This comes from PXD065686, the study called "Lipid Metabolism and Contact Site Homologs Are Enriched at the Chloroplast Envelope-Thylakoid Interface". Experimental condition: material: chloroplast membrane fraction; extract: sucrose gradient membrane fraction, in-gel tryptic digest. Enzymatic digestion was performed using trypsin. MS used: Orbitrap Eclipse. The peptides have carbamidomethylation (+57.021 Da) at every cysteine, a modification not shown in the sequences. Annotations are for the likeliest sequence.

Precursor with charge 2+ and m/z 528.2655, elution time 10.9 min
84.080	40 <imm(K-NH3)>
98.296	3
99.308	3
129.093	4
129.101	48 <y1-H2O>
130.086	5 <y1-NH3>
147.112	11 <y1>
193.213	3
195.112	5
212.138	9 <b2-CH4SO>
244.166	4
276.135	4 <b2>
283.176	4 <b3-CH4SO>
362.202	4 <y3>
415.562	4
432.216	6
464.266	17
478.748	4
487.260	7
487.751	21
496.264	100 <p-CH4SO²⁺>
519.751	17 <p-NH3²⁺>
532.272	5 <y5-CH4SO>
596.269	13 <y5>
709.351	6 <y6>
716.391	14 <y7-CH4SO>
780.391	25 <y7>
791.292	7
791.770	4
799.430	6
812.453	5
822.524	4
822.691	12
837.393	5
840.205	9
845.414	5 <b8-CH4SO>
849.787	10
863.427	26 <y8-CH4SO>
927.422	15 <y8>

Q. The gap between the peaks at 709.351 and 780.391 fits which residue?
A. A residue mass of 71.037, that of alanine (A), matches the observed gap of 71.040.

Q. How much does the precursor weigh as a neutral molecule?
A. The value is 1054.516 Da, the product of (m/z − 1.00728) and 2.

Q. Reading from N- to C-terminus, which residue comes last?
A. Lysine (K)

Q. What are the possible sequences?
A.
1. KM(+15.99)ALSM(+15.99)SQK | 0.99

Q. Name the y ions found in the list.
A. y1, y3, y5, y6, y7 and y8.

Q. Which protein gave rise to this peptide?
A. Protein FATTY ACID EXPORT 2, chloroplastic (KIW84_040727, A0A9D5AQ56, Pisum sativum), residues 115 to 123; the same sequence is also encoded elsewhere (other genes: 1).

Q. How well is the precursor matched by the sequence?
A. Expected m/z 528.2648; deviation +1.3 ppm.